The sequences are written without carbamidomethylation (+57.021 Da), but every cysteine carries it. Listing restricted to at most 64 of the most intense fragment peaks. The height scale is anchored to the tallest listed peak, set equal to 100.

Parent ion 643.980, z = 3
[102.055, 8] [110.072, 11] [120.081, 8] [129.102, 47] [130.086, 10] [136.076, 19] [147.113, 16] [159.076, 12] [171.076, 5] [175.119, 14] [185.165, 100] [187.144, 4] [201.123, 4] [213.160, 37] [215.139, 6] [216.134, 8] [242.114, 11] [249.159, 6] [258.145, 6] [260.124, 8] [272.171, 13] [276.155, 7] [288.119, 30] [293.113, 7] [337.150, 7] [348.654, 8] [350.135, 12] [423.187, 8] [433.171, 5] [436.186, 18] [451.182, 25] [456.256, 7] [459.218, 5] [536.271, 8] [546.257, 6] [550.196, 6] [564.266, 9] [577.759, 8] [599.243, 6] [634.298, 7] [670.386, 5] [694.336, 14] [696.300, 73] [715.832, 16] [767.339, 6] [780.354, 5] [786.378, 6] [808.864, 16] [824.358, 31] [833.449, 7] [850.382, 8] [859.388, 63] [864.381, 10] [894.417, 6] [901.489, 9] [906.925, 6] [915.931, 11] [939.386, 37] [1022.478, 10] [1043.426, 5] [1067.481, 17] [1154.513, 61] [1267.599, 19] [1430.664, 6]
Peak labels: 147.113: y1 +K | 276.155: y2 +E | 436.186: y3 +C | 599.243: y4 +Y | 696.300: y5 +P | 348.654: y5++ | 767.339: y6 +A | 824.358: y7 +G | 939.386: y8 +D | 1067.481: y9 +K | 1154.513: y10 +S | 577.759: y10++ | 1267.599: y11 +I | 634.298: y11++ | 1430.664: y12 +Y | 715.832: y12++ | 780.354: y13++ +E | 808.864: y14++ +G | 859.388: y15++ +T | 915.931: y16++ +L | 213.160: b2 +VL | 129.102: y1-H2O | 130.086: y1-NH3 | 258.145: y2-H2O | 850.382: y15-H2O++ | 906.925: y16-H2O++ | 185.165: a2 | 159.076: int(TG) | 187.144: int(LT-CO) | 201.123: int(IS) | 215.139: int(LT) | 216.134: int(SK) | 288.119: int(TGE) | 293.113: int(EY) | 350.135: int(GEY) | 451.182: int(TGEY) | 550.196: int(PYCE) | 102.055: immonium E | 136.076: immonium Y
Leading candidate: VLTGEYISKDGAPYCEK (confidence 0.99)
Mods: only the fixed ones
Molecular formula: C85H132N20O29S
Theoretical neutral mass: 1928.9190 Da
Explained intensity: 79%
Bond coverage: 16 of 16
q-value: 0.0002
Protein match: Actin-binding LIM protein 1 (ABLIM1, O14639)
Position in protein: 259-275
Residues whose order the peaks leave open: none

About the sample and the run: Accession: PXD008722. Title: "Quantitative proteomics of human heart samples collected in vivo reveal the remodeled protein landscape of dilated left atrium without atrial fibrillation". The sample was obtained from Homo sapiens. Recorded for this sample: material: right atrium biopsy; clinical group: mitral valve regurgitation; fraction: 9. Proteolysis was carried out with trypsin. Fragmentation by HCD; spectra measured on Q Exactive.